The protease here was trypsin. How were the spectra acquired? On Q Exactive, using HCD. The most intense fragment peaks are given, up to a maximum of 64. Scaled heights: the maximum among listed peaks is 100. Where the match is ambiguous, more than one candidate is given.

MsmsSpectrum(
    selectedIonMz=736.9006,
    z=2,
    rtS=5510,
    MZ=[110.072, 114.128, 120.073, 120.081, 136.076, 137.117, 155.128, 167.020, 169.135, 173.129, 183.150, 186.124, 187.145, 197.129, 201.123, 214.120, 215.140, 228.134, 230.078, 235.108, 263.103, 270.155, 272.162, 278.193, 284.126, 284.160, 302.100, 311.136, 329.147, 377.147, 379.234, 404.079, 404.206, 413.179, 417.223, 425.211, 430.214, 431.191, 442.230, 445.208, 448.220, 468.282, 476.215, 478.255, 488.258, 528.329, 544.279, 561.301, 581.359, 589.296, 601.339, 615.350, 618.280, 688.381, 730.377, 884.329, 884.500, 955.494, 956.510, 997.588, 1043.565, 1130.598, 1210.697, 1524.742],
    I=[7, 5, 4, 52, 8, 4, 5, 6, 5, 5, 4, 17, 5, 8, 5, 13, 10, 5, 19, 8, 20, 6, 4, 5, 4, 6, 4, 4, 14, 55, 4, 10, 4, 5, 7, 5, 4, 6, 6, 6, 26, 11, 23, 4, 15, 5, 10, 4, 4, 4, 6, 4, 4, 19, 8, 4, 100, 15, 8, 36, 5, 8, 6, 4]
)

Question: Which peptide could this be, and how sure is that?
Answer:
1) FDNVLPVSLAFDK(+8) | 0.99

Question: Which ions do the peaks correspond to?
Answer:
- immonium F, 120.08
- y(1)-H2O, 137.12
- y(1), 155.13
- int PV-CO, 169.14
- int SL-CO, 173.13
- int NV-CO, 186.12
- int PV, 197.13
- int SL, 201.12
- int NV, 214.12
- int DN, 230.08
- a(2), 235.11
- b(2), 263.10
- y(2), 270.16
- int SLA, 272.16
- int PVS, 284.16
- int DNV, 329.15
- b(3), 377.15
- y(3), 417.22
- int DNVL, 442.23
- a(4), 448.22
- int PVSLA, 468.28
- b(4), 476.22
- y(4), 488.26
- a(5), 561.30
- b(5), 589.30
- y(5), 601.34
- int PVSLAF, 615.35
- y(6), 688.38
- y(8), 884.50
- y(9), 997.59
- y(11), 1210.70

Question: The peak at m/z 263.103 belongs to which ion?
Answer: m/z 263.103 is labelled b(2), which refers to the first 2 residues (FD), charge 1+.

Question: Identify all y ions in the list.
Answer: y1, y2, y3, y4, y5, y6, y8, y9 and y11.

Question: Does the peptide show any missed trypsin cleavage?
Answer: No, none.